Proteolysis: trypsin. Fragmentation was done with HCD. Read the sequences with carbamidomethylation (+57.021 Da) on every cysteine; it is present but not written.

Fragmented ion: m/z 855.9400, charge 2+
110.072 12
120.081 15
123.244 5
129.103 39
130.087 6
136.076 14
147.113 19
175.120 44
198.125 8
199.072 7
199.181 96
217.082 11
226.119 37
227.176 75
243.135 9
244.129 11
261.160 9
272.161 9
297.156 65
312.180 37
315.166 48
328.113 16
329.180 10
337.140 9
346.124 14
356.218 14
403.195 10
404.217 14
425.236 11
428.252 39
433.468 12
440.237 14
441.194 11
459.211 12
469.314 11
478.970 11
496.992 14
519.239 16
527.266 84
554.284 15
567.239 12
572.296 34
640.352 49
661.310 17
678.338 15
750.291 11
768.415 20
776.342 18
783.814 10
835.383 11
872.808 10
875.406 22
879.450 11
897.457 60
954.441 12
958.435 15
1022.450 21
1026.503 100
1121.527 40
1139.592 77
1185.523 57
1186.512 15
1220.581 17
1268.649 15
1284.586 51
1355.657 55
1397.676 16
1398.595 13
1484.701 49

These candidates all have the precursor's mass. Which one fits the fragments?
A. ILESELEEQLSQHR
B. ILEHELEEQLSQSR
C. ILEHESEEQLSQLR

A

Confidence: confident, 99%
What each peak is: y1 175.120; y2 312.180; y3 440.237; y4 527.266; y5 640.352; y6 768.415; y7 897.457; y8 1026.503; y9 1139.592; y11 1355.657; y11²⁺ 678.338; y12 1484.701; b2 227.176; b3 356.218; b5 572.296; y7-H2O 879.450; b4-H2O 425.236; b5-H2O 554.284; a2 199.181; internal ES-H2O 199.072; internal ES 217.082; internal LE 243.135; internal ESE-H2O 328.113; internal ESE 346.124; internal LESE 459.211; imm(H) 110.072
Looks chimeric with: GVSAIVYM(ox)VDAADQEK [z=2] - y1 147.113; b3 244.129; b4 315.166; y3 404.217; b5 428.252; y4 519.239; y7 776.342; y9 1022.450; y11 1284.586